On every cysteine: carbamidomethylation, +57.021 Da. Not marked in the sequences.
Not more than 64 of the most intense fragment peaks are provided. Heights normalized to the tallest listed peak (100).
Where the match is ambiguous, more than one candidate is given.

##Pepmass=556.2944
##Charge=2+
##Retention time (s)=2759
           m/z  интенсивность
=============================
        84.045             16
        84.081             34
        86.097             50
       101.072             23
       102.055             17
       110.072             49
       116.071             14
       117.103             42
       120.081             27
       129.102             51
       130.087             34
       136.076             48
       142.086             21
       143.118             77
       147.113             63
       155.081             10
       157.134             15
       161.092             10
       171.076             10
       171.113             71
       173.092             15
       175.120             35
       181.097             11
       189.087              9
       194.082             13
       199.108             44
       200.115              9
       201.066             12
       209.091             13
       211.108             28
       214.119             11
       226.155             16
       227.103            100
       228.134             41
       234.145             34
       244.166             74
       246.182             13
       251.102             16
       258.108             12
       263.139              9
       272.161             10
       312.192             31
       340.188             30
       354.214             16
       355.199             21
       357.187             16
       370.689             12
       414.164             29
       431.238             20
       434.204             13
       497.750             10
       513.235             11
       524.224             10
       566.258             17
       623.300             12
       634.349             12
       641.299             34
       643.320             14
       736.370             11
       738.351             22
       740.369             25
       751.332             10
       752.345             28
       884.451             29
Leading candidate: VQSYYVQPK
Confidence: high
PTMs: none; Molecular formula: C52H78N12O15; Monoisotopic mass: 1110.5710 Da; Precursor mass error: +3.0 ppm; Bonds covered: 6 of 8; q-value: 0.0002; Protein match: Alpha-(1,3)-fucosyltransferase fut-3 (fut-3, G5EFP5); Protein's organism: Caenorhabditis elegans; Precursor neutral mass: 1110.574 Da; Order not fixed by the main ion series: V1-Q2, S3-Y4
Peak labels:
- y1, 147.113
- y2, 244.166
- y5, 634.349
- y7, 884.451
- b2, 228.134
- b5, 641.299
- b6, 740.369
- y1-H2O, 129.102
- y1-NH3, 130.087
- y2-H2O, 226.155
- y3-H2O, 354.214
- y3-NH3, 355.199
- y8-H2O^2+, 497.750
- b2-NH3, 211.108
- internal SYY, 414.164
- internal SYYV, 513.235
- Imm-Q-NH3, 84.045
- Imm-K-NH3, 84.081
- Imm-Q, 101.072
- Imm-Y, 136.076

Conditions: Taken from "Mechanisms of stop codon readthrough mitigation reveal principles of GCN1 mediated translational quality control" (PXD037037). Species listed for the study: Caenorhabditis elegans and Homo sapiens. The protein sample was treated with trypsin for digestion. Fragmentation was carried out by HCD, with Q Exactive HF as the instrument.